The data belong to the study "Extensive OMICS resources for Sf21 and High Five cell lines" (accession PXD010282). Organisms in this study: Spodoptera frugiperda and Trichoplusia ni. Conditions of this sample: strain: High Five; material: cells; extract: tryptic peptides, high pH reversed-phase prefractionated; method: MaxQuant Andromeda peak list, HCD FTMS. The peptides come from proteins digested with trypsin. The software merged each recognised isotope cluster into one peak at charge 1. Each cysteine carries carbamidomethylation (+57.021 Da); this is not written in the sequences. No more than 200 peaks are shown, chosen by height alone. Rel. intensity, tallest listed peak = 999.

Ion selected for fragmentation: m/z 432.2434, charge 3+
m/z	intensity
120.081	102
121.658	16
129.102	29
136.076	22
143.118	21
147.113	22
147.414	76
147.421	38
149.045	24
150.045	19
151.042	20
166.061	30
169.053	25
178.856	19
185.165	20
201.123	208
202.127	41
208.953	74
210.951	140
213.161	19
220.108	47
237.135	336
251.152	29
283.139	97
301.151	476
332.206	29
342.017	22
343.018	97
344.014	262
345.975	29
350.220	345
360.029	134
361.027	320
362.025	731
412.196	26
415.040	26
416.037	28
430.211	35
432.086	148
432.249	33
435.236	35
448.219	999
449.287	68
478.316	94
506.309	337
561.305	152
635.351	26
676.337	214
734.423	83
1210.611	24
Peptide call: VHLVGIDIFN[Ammonia-loss]GK - likely
Assignments: 120.08 Imm-F | 129.10 y1-H2O | 147.11 y1 | 185.17 internal LV-CO | 213.16 internal LV | 237.14 b2 | 251.15 internal HL | 283.14 y3-H2O | 301.15 y3 | 332.21 b3-H2O | 350.22 b3 | 430.21 y4-H2O | 448.22 y4 | 449.29 b4 | 478.32 a5 | 506.31 b5 | 561.31 y5 | 676.34 y6 | 734.42 b7